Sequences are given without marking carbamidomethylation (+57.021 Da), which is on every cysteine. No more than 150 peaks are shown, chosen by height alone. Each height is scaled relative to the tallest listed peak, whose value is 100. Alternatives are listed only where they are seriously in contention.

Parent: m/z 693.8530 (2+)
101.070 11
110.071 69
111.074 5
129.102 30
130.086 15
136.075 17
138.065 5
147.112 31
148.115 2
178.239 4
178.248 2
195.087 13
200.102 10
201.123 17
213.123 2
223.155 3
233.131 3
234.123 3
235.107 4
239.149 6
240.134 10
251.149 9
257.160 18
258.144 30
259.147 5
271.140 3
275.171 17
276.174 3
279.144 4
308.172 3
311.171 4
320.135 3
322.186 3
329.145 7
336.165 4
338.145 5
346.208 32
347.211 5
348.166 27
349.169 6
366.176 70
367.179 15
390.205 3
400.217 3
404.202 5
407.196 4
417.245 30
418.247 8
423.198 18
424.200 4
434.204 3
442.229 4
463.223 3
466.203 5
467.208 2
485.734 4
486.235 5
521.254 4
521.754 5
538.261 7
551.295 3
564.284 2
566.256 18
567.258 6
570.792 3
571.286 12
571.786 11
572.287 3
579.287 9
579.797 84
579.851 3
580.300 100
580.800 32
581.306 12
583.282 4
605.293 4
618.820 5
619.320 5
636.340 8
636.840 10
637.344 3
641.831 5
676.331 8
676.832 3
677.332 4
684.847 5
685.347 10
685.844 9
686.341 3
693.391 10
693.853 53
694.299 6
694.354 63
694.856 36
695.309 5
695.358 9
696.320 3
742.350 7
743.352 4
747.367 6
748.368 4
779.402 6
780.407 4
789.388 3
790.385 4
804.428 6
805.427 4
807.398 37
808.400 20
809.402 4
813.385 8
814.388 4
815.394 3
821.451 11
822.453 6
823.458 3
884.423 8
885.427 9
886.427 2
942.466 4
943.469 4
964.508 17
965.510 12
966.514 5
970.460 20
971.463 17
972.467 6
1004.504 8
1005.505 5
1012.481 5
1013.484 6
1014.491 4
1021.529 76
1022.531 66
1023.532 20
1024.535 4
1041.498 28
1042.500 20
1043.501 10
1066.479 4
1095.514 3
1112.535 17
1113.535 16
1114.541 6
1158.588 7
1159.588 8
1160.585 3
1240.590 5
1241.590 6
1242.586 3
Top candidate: DLHGE[+14.0157]QLYAAQK
Est. probability: 0.90
Modified residues: methylation on E5
Chemical formula: C61H95N17O20
Cleavages seen: 10 of 11
Residues whose order the peaks leave open: Q6-L7
Fragment matches:
- y1+, 147.112
- y2+, 275.171
- y3+, 346.208
- y4+, 417.245
- y7+, 821.451
- y8+, 964.508
- y9+, 1021.529
- y10+, 1158.588
- y10++, 579.797
- y11++, 636.340
- b3+, 366.176
- b4+, 423.198
- b5+, 566.256
- b7+, 807.398
- b7++, 404.202
- b8+, 970.460
- b8++, 485.734
- b9+, 1041.498
- b9++, 521.254
- b10+, 1112.535
- b11+, 1240.590
- y1-H2O+, 129.102
- y1-NH3+, 130.086
- y2-H2O+, 257.160
- y2-NH3+, 258.144
- y4-NH3+, 400.217
- y7-NH3+, 804.428
- y9-NH3+, 1004.504
- y10-H2O++, 570.792
- y10-NH3++, 571.286
- b3-H2O+, 348.166
- b7-H2O+, 789.388
- b10-NH3+, 1095.514
- a2+, 201.123
- a5+, 538.261
- a7+, 779.402
- a8+, 942.466
- prec-H2O++, 684.847
- prec++, 693.853
- HG internal, 195.087
- AQ internal, 200.102
- LH-CO internal, 223.155
- YA internal, 235.107
- LH internal, 251.149
- AAQ internal, 271.140
- LHG internal, 308.172
- HGE[+14.0157]-H2O internal, 320.135
- GE[+14.0157]Q internal, 329.145
- HGE[+14.0157] internal, 338.145
- YAAQ internal, 434.204
- GE[+14.0157]QL internal, 442.229
- HGE[+14.0157]Q internal, 466.203
- immonium Q, 101.070
- immonium H, 110.071
- immonium Y, 136.075
- immonium H isotope, 111.074
- y1+ isotope, 148.115
- y2-NH3+ isotope, 259.147
- y2+ isotope, 276.174
- y3+ isotope, 347.211
- b3-H2O+ isotope, 349.169
- b3+ isotope, 367.179
- y4+ isotope, 418.247
- b4+ isotope, 424.200
- HGE[+14.0157]Q internal isotope, 467.208
- b9++ isotope, 521.754
- b5+ isotope, 567.258
- y10-NH3++ isotope, 571.786
- y10-NH3++ 2nd isotope, 572.287
- y10++ isotope, 580.300
- y10++ 2nd isotope, 580.800
- y10++ 3rd isotope, 581.306
- y11++ isotope, 636.840
- y11++ 2nd isotope, 637.344
- prec++ isotope, 694.354
- prec++ 2nd isotope, 694.856
- prec++ 3rd isotope, 695.358
- a7+ isotope, 780.407
- y7-NH3+ isotope, 805.427
- b7+ isotope, 808.400
- b7+ 2nd isotope, 809.402
- y7+ isotope, 822.453
- y7+ 2nd isotope, 823.458
- a8+ isotope, 943.469
- y8+ isotope, 965.510
- y8+ 2nd isotope, 966.514
- b8+ isotope, 971.463
- b8+ 2nd isotope, 972.467
- y9-NH3+ isotope, 1005.505
- y9+ isotope, 1022.531
- y9+ 2nd isotope, 1023.532
- y9+ 3rd isotope, 1024.535
- b9+ isotope, 1042.500
- b9+ 2nd isotope, 1043.501
- b10+ isotope, 1113.535
- b10+ 2nd isotope, 1114.541
- y10+ isotope, 1159.588
- y10+ 2nd isotope, 1160.585
- b11+ isotope, 1241.590
- b11+ 2nd isotope, 1242.586

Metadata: The sample analysed here came from Prevotella intermedia ATCC 25611 = DSM 20706. Experimental condition: strain: ATCC 25611; medium: brain-heart infusion and tryptic soy broth with hemin, vitamin K and cysteine; time: 24 h growth. Peptides were produced with trypsin as the protease. Instrument and fragmentation method: Orbitrap Fusion Lumos, HCD.